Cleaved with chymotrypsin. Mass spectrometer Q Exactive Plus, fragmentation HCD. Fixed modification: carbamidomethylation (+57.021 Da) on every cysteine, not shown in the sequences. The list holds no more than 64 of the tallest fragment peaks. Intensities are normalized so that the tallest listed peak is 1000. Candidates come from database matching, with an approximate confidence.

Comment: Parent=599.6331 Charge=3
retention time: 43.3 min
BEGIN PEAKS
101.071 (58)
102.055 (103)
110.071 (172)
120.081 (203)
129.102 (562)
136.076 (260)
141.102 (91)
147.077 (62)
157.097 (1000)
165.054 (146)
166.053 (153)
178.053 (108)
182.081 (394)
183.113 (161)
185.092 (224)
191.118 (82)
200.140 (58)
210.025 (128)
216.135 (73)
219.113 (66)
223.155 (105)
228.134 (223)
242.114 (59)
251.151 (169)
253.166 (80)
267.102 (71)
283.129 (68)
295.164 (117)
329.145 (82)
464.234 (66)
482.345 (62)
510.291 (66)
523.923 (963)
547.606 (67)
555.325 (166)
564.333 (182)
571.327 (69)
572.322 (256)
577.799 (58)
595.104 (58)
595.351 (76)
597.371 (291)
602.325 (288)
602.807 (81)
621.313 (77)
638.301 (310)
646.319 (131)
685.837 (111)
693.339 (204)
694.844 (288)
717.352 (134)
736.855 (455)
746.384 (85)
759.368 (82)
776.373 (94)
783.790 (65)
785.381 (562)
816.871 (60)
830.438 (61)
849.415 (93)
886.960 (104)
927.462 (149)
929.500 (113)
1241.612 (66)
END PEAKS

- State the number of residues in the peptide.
  18 residues.

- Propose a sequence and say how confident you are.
  VGAPSGSSGGICEKSKLY
Confidence in the match: 0.99

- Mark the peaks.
  * 157.097 = b2
* 523.923 = y15+++
* 785.381 = y15++
* 129.102 = a2
* 736.855 = y14++
* 182.081 = y1
* 136.076 = Imm-Y
* 185.092 = int(PS)
* 228.134 = b3
* 693.339 = y13++
* 927.462 = y7
* 295.164 = y2
* 102.055 = Imm-E
* 776.373 = y15-H2O++
* 849.415 = y17++
* 329.145 = int(PSGS)
* 621.313 = y11++
* 216.135 = int(KS)
* 547.606 = y16+++
* 510.291 = y4
* 464.234 = y7++
* 1241.612 = y11
* 242.114 = int(PSG)
* 200.140 = a3
* 577.799 = y10++